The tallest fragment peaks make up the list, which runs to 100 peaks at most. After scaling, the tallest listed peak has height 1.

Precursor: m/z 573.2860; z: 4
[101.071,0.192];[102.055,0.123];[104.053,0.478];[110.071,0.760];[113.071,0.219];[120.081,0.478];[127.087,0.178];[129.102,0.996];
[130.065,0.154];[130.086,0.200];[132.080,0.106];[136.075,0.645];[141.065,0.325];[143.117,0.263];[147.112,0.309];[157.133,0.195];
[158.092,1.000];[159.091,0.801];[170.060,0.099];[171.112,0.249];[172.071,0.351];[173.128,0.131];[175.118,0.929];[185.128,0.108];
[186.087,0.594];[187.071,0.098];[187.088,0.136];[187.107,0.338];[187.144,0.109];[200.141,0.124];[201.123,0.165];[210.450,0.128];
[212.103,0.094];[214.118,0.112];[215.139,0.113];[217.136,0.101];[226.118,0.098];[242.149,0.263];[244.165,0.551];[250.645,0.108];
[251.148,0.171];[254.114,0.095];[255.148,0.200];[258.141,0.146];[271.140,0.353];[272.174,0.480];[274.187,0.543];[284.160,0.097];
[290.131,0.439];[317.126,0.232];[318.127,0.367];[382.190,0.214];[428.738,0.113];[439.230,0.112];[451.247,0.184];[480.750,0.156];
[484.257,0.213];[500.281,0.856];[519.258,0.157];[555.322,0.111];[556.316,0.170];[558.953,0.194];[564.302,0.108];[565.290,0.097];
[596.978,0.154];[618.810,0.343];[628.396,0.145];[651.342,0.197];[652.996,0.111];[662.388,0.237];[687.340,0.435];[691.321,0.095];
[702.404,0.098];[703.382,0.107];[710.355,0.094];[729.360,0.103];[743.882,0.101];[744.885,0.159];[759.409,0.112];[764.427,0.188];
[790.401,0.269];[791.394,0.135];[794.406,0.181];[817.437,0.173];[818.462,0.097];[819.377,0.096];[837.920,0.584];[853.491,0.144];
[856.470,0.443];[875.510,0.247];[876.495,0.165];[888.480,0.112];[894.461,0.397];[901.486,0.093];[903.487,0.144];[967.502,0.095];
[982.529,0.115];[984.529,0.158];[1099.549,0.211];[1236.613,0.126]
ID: NAMWLSTIHHDQPMKPLDR
P(correct): 0.99
Molecular formula: C100H156N30O28S2
Matched intensity: 39%
Bond coverage: 14 of 18
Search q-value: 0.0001
Residues the ladder does not order: N1-A2, M14-K15, P16-D18
Assigned peaks: 101.071 Q immonium | 104.053 M immonium | 110.071 H immonium | 158.092 a2 | 159.091 W immonium | 175.118 y1 | 186.087 b2 | 250.645 y4++ | 317.126 b3 | 428.738 y7++ | 439.230 int(STIH) | 484.257 y8-NH3++ | 500.281 y4 | 558.953 y14+++ | 618.810 y10++ | 687.340 y11++ | 743.882 y12++ | 759.409 y6 | 794.406 y13++ | 837.920 y14++ | 856.470 y7 | 894.461 y15++ | 967.502 y8-NH3 | 984.529 y8 | 1099.549 y9 | 1236.613 y10

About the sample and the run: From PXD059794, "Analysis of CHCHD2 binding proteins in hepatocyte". The sample was sourced from Mus musculus. Sample details: material: primary hepatocytes; genotype: overexpression of human CHCHD2 (adenovirus); extract: co-immunoprecipitation eluate. Peptides were generated by digestion with trypsin. Measurements were performed with Q Exactive HF as the instrument.